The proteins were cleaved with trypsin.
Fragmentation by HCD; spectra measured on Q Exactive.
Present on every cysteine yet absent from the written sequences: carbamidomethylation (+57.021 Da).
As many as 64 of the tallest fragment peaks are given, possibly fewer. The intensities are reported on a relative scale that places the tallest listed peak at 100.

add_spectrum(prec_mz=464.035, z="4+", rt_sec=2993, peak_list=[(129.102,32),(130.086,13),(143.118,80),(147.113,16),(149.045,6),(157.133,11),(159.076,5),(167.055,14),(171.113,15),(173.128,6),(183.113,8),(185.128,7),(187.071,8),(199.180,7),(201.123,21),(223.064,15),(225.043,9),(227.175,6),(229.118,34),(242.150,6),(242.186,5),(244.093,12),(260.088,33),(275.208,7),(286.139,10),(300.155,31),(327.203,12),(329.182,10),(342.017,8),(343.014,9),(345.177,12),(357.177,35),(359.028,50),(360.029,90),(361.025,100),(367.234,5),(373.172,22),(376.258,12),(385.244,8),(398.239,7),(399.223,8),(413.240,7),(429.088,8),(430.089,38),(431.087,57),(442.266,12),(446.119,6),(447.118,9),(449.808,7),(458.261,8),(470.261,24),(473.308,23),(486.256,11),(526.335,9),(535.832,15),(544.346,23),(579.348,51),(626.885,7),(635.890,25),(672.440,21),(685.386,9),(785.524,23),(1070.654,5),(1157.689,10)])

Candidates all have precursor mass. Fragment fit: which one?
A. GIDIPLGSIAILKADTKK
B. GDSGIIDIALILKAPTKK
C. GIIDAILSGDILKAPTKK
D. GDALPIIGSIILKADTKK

Answer: C, GIIDAILSGDILKAPTKK. The matched b and y ions number 6 for A, 9 for B, 16 for C and 5 for D.

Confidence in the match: secure, 99%
Peak annotations:
y1 147.113
y2 275.208
y3 376.258
y4 473.308
y5 544.346
y6 672.440
y7 785.524
y8^2+ 449.808
y10 1070.654
y10^2+ 535.832
y11 1157.689
y11^2+ 579.348
y12^2+ 635.890
b2 171.113
b4 399.223
b5 470.261
y1-H2O 129.102
y1-NH3 130.086
y5-H2O 526.335
y12-H2O^2+ 626.885
a2 143.118
a5 442.266
int SGD 260.088
int GDI 286.139
int IDA 300.155
int PTK 327.203
int LSGD 373.172
int AILS 385.244
int KAPT 398.239
int IIDA 413.240